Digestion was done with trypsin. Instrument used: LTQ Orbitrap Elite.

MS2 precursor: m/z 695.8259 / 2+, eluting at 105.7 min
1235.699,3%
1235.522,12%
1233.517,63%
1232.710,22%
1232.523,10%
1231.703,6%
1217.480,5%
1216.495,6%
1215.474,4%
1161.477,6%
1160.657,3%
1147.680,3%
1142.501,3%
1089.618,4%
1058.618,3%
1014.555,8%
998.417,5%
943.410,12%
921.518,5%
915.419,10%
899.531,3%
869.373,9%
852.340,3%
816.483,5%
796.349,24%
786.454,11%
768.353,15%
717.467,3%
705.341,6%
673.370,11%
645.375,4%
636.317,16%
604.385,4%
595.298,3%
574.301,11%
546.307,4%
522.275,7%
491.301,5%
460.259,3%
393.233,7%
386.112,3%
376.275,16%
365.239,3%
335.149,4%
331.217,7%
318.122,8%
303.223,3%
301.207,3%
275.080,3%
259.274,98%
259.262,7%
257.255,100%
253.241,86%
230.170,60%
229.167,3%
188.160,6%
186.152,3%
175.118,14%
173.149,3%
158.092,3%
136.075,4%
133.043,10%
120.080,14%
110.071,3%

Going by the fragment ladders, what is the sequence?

The precursor m/z of 695.8259 at charge 2+ translates to a neutral mass of 1389.637 Da.

y series read C-terminus first; origin at water plus a proton (19.018):
y1 175.118: +156.100 = R
y2 335.149: +160.031 = C(+57.02)
y4 595.298: +260.149 = a gap consistent with F + L/I
y6 869.373: +274.075 = a gap consistent with C(+57.02) + N
y7 998.417: +129.044 = E
The whole peptide (MH+) lies 392.23 above the last y ion, matching Y with the terminal +229.16

b fragments, read from the N-terminus, starting with one proton (1.007):
b1 393.233: +392.226 = Y with the terminal +229.16
b2 522.275: +129.042 = E
b3 636.317: +114.042 = N
b4 796.349: +160.032 = C(+57.02)
b5 943.410: +147.061 = F
Subtract the last b ion from the whole peptide (MH+, less water): 429.22 = a gap, left open

b 943.410 plus y 335.149 differs from the neutral mass plus two protons by 113.09 = L/I

The matched peptide is (+229.16)-YENC(+57.02)FLC(+57.02)R, calculated mass 1389.637 Da. Caveat: nothing in these steps tells L from I.

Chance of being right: 99%
Fragment ions: 230.170 = whole tag | 796.349 = b4+ | 636.317 = b3+ | 768.353 = a4+ | 175.118 = y1+ | 120.080 = F immonium | 943.410 = b5+ | 915.419 = a5+ | 133.043 = C(cam) immonium | 869.373 = y6+ | 318.122 = y2-NH3+ | 393.233 = b1+ | 522.275 = b2+ | 998.417 = y7+ | 335.149 = y2+ | 136.075 = Y immonium | 595.298 = y4+ | 365.239 = a1+ | 852.340 = y6-NH3+ | 158.092 = y1-NH3+